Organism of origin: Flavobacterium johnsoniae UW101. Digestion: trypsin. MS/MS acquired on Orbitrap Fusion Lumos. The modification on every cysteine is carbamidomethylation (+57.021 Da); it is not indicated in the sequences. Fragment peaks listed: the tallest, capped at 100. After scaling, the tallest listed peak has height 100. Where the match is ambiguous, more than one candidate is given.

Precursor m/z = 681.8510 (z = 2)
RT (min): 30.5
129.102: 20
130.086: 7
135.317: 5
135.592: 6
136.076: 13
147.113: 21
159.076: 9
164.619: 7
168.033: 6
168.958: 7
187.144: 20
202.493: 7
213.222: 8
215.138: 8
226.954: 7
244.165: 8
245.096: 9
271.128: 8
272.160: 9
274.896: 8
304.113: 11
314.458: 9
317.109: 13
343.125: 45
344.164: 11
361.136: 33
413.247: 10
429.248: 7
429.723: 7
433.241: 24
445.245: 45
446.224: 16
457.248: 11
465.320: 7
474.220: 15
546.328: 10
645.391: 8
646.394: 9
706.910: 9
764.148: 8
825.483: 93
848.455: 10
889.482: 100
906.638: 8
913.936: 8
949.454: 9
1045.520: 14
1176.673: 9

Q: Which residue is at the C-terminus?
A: K (lysine).

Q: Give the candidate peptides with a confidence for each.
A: SDTGIPM(ox)VISQAK (near certain)

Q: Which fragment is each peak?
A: 129.102 [y1-H2O] | 130.086 [y1-NH3] | 147.113 [y1] | 159.076 [int TG] | 245.096 [int PM(ox)] | 272.160 [int TGI] | 304.113 [b3] | 343.125 [b4-H2O] | 344.164 [int PM(ox)V] | 361.136 [b4] | 413.247 [y8-CH4SO++] | 433.241 [y4] | 445.245 [y8++] | 446.224 [a5] | 457.248 [int IPM(ox)V] | 474.220 [b5] | 546.328 [y5] | 645.391 [y6] | 825.483 [y8-CH4SO] | 889.482 [y8]

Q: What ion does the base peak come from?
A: m/z 889.482, ion y8, the last 8 residues (PMVISQAK), charge 1+.

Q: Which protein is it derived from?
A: YD repeat protein (Fjoh_0606, A5FMC0), residues 3115 to 3127.

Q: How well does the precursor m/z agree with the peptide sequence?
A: With a calculated m/z of 681.8503, the error comes to +1.0 ppm.

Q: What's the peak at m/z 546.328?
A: Peak m/z 546.328 -> y5: the last 5 residues (ISQAK), charge 1+.